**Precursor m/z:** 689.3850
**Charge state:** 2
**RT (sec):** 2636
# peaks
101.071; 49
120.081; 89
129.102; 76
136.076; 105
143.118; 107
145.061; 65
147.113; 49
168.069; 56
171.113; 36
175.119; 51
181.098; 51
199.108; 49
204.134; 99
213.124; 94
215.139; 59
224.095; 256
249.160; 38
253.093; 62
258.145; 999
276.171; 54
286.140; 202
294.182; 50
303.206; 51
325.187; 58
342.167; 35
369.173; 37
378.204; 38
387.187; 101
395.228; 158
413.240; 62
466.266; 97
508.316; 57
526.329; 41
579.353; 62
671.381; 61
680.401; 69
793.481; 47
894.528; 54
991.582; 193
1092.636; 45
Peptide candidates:
- (cam)-DITPTLTLYVGK (more likely than not)
Measured neutral mass: 1376.755 Da
Fragment assignments:
- y1-H2O, 129.102
- imm Y, 136.076
- a1, 145.061
- y1, 147.113
- int. TP-CO, 171.113
- int. TP-H2O, 181.098
- int. TP, 199.108
- y2, 204.134
- int. IT, 215.139
- a2, 258.145
- b2, 286.140
- y3, 303.206
- b3-H2O, 369.173
- int. TLY, 378.204
- b3, 387.187
- int. ITPT, 413.240
- y4, 466.266
- y5, 579.353
- y6, 680.401
- y7, 793.481
- y8, 894.528
- y9, 991.582
- y10, 1092.636

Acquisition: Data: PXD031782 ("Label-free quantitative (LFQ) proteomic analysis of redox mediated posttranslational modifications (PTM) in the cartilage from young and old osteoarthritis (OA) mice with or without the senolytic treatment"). Derived from Mus musculus. Experimental condition: strain: C57BL/6; material: knee joint cartilage; health: osteoarthritis (anterior cruciate ligament transection). Cleaved with trypsin. Acquisition instrument: Q Exactive HF.